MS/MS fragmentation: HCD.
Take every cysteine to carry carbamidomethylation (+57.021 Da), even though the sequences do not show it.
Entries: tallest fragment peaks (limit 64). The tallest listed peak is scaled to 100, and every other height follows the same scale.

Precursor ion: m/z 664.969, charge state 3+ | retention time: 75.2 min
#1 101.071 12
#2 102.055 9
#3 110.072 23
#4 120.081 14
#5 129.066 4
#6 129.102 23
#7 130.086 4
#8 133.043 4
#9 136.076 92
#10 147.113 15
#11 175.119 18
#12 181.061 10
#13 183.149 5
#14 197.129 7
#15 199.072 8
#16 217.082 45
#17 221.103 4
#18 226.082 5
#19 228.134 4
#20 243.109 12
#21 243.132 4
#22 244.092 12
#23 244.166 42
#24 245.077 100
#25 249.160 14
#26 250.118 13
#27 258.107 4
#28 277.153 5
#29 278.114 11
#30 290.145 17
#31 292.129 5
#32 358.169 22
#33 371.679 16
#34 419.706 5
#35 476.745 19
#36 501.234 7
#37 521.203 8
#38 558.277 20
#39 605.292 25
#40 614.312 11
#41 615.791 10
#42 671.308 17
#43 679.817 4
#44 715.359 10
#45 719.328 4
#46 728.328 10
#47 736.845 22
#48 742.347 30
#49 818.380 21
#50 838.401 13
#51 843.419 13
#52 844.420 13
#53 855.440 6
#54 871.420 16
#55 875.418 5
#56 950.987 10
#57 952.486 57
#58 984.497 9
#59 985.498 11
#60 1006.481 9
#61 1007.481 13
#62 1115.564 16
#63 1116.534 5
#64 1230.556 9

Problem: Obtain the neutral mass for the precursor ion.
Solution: 1991.885 Da, obtained as 3 × (m/z − 1.00728).

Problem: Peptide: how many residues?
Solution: Residue count: 16.

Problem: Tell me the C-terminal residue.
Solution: Arginine (R)

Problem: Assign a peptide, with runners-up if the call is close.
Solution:
1. DELYNQDYPIHSVEDR [0.99]

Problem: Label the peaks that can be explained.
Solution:
ion	m/z
y1	175.119
y2	290.145
y5	605.292
y6	742.347
y6++	371.679
y7	855.440
y8	952.486
y8++	476.745
y9	1115.564
y9++	558.277
y10	1230.556
y10++	615.791
y11++	679.817
y12++	736.845
y13++	818.380
b2	245.077
y4-NH3	501.234
y7-NH3	838.401
y7-NH3++	419.706
y11-NH3++	671.308
y12-NH3++	728.328
a2	217.082
int(NQ)	243.109
int(EL)	243.132
int(QD)	244.092
int(LY-CO)	249.160
int(YN-CO)	250.118
int(LY)	277.153
int(YN)	278.114
int(YNQD)	521.203
imm. Q	101.071
imm. E	102.055
imm. H	110.072
imm. Y	136.076

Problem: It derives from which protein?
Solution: Glycine amidinotransferase, mitochondrial (GATM, P50440), residues 220 to 235.

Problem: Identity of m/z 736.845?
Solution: The peak at m/z 736.845 belongs to y12++, i.e. the last 12 residues (NQDYPIHSVEDR), charge 2+.

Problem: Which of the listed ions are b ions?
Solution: b2.